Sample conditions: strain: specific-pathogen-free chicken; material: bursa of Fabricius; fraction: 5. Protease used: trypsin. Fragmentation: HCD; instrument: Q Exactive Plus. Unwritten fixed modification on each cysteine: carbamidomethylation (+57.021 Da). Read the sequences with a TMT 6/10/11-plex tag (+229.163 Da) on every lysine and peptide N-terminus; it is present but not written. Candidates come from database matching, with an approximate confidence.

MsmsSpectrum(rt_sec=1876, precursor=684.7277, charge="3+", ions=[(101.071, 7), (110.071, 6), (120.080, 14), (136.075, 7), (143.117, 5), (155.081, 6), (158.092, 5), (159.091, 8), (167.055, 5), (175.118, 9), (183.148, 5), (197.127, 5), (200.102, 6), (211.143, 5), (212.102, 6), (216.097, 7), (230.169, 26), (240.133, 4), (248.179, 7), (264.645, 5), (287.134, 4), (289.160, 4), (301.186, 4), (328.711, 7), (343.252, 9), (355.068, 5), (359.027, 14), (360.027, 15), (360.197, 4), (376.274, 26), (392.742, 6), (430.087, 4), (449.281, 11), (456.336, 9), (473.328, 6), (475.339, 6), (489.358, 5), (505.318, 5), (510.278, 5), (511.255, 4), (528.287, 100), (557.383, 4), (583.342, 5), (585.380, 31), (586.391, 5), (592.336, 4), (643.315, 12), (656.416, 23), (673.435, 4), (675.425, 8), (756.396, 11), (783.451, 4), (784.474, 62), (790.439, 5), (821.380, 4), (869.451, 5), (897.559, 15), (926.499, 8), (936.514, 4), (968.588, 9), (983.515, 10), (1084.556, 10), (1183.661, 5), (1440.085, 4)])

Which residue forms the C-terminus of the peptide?
R, arginine.

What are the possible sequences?
LLEAQLATGGLIDPAAGGR, 0.99

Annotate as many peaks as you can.
101.071 imm(Q)
158.092 y1-NH3
175.118 y1
200.102 internal AQ
216.097 internal TGG
230.169 whole tag
240.133 internal PAA
264.645 y6^2
287.134 internal ATGG
289.160 y3
343.252 b1
360.197 y4
456.336 b2
511.255 y6-NH3
528.287 y6
557.383 a3
585.380 b3
643.315 y7
656.416 b4
756.396 y8
784.474 b5
897.559 b6
926.499 y10
968.588 b7
983.515 y11
1084.556 y12

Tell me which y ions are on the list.
y1, y3, y4, y6, y7, y8, y10, y11 and y12.